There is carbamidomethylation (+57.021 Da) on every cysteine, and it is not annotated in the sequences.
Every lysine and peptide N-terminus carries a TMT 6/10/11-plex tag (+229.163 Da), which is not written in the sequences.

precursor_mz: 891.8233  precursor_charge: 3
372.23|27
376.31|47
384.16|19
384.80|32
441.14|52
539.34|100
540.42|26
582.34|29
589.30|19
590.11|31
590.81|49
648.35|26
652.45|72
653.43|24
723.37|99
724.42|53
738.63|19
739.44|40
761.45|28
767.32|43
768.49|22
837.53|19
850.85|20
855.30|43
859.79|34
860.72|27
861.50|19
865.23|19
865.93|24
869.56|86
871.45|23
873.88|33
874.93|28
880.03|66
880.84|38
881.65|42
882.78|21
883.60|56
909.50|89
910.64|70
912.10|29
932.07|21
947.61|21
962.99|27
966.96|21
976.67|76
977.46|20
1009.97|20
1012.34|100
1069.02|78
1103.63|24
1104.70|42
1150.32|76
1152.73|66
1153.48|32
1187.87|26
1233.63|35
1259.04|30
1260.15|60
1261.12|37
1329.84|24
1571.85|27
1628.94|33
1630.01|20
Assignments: 376.31: y1, 539.34: y2, 652.45: y3, 723.37: y4, 909.50: y5, 1103.63: y7, 372.23: b2, 582.34: b4, 767.32: b6, 966.96: b16-H2O²⁺, 441.14: a3 or b7²⁺, 540.42: y2 13C, 653.43: y3 13C, 724.42: y4 13C, 768.49: b6 13C
Best candidate: AAPLQGISTEMLEGHWALYK (prob. 99%)
PTMs: only the fixed ones; Error: +2.9 ppm; Protein: superoxide dismutase (PAPYR_9080, A0ABQ8UBS5); Organism: Paratrimastix pyriformis; Neutral mass: 2672.448 Da; Order not fixed by the main ion series: A1-A2, P3-L4, Q5-G6, I7-E13, G14-H15

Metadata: Biological source: Paratrimastix pyriformis. The sample: material: cells; tmt channels: differential centrifugation subcellular fractions (LOPIT). The protease used was trypsin. Mass spectrometer: Orbitrap Fusion. Fragmentation method: CID. Fragment masses are of low resolution, good to about 0.5 m/z.